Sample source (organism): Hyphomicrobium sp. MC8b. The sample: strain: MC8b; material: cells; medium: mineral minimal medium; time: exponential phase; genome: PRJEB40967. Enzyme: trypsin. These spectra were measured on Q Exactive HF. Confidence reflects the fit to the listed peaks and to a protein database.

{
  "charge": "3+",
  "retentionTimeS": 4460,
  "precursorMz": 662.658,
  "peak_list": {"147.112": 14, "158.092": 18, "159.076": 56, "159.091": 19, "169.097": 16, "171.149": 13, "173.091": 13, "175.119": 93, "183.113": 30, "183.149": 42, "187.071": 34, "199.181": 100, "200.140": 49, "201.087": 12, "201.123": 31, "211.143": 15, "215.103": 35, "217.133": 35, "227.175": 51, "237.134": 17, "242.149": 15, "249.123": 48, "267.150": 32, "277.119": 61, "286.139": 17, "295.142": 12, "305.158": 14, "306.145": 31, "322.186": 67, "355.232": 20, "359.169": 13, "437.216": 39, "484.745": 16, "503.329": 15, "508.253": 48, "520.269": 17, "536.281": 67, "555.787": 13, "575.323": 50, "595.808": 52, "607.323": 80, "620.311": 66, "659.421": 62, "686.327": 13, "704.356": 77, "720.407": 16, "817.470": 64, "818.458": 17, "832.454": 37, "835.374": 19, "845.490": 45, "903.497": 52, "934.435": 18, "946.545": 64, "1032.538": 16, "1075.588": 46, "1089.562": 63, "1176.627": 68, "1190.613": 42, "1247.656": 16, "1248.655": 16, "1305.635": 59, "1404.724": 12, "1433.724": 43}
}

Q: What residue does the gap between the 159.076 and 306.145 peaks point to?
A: The spacing of 147.069 matches phenylalanine (F), whose residue mass is 147.068.

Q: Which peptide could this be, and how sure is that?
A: TGFFEVDTGEAKEWTIR (confidence 0.99)

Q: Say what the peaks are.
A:
y1 175.119
y4 575.323
y5 704.356
y6 832.454
y7 903.497
y8 1032.538
y9 1089.562
y10 1190.613
y10^2+ 595.808
y11 1305.635
y12 1404.724
b2 159.076
b3 306.145
y1-17 158.092
y8-17^2+ 508.253
y9-18^2+ 536.281
y16-17^2+ 934.435
W immonium 159.091

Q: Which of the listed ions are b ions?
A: b2 and b3.

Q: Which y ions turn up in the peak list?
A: y1, y4, y5, y6, y7, y8, y9, y10, y11 and y12.

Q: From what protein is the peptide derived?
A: Uncharacterized membrane protein (SAMN04488557_0602, A0A1I7MWR4, Hyphomicrobium facile), residues 121 to 137; number of other genes with the same peptide: 1.